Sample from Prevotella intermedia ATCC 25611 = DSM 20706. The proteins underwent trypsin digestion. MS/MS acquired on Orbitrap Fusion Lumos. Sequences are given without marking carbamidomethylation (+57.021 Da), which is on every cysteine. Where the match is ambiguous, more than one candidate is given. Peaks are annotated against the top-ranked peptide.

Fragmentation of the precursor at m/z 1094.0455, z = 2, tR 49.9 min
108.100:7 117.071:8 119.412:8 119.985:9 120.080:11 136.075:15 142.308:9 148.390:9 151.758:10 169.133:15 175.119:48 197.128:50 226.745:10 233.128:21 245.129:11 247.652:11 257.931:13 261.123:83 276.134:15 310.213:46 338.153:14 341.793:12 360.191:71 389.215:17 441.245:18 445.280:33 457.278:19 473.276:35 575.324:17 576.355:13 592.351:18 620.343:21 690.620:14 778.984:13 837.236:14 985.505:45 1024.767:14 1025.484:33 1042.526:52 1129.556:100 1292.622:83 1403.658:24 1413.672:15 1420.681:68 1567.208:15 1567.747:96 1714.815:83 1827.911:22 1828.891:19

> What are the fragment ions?
120.080 -> imm F | 136.075 -> imm Y | 169.133 -> internal PV-CO | 175.119 -> y1+ | 197.128 -> internal PV | 233.128 -> a2+ | 261.123 -> b2+ | 276.134 -> internal FQ | 310.213 -> internal PVI | 360.191 -> b3+ | 389.215 -> y3+ | 445.280 -> a4+ | 457.278 -> internal PVIF | 473.276 -> b4+ | 592.351 -> a5+ | 620.343 -> b5+ | 985.505 -> y9+ | 1042.526 -> y10+ | 1129.556 -> y11+ | 1292.622 -> y12+ | 1403.658 -> y13-NH3+ | 1420.681 -> y13+ | 1567.747 -> y14+ | 1714.815 -> y15+ | 1827.911 -> y16+

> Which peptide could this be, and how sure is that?
YPVIFFQYSGPGSQQVVDR
ID confidence: 99%
Next best: none

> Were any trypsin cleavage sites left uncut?
No, none.